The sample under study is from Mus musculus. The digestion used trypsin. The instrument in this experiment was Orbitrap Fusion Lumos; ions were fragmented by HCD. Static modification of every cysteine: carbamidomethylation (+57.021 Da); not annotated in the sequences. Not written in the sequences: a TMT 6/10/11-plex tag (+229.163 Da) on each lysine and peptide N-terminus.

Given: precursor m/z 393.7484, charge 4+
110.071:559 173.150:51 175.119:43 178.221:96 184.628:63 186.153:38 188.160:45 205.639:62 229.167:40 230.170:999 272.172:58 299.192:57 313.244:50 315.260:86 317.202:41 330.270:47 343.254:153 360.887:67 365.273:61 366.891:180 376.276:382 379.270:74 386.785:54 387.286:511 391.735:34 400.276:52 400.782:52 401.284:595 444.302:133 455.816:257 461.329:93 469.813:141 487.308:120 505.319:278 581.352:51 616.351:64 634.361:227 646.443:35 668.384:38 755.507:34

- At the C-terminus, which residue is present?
  Lysine (K)

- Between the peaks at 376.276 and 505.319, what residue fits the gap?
  The step is 129.043; glutamate (E) has residue mass 129.043 and matches it.

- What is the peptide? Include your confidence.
  LTKHEEK
Probability: 0.99

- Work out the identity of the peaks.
  - H immonium, 110.07
- cleaved tag, 230.17
- a1, 315.26
- b1, 343.25
- y1, 376.28
- b3++, 401.28
- b2, 444.30
- b4++, 469.81
- y2-H2O, 487.31
- y2, 505.32
- y3-H2O, 616.35
- y3, 634.36

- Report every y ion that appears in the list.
  y1, y2 and y3.

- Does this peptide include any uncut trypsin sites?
  missed=1; after K3.

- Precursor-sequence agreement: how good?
  Calculated m/z: 393.7486; error: -0.4 ppm.

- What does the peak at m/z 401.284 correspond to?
  m/z 401.284: b3++, the first 3 residues (LTK), charge 2+.